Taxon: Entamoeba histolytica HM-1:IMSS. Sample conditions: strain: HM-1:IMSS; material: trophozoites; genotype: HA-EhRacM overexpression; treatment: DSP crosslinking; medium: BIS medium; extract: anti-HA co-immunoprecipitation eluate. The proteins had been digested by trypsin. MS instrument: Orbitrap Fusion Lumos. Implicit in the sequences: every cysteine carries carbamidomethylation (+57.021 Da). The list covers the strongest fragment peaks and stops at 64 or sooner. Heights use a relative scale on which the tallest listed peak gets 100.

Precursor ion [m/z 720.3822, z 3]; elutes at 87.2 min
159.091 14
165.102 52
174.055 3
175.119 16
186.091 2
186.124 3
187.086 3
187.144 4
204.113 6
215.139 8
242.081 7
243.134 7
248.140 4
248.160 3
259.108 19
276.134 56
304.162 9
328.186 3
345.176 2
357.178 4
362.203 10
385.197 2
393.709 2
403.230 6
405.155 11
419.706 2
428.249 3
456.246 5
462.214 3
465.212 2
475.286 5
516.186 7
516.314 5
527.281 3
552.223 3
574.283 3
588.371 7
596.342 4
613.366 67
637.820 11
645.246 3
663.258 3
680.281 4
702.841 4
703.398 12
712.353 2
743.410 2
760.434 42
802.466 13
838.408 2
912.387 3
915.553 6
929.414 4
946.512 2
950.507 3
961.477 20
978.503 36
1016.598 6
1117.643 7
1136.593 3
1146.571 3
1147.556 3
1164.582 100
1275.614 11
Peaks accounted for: 215.139 is a2, 243.134 is b2, 248.160 is y2, 345.176 is y3-NH3, 357.178 is b3, 362.203 is y3, 428.249 is a4, 456.246 is b4, 475.286 is y4, 527.281 is b5, 588.371 is y5, 703.398 is y6, 802.466 is y7, 912.387 is b8-NH3, 915.553 is y8, 929.414 is b8, 1016.598 is y9, 1117.643 is y10
Candidate: LENVANQCITTLVDLINTK
Conf.: 99%
Elemental formula: C92H159N25O32S; Monoisotopic mass: 2158.1304 Da; Bonds covered: 14 of 18; Neutral mass: 2158.125 Da; Residues whose order the peaks leave open: L1-E2, N6-C8, T18-K19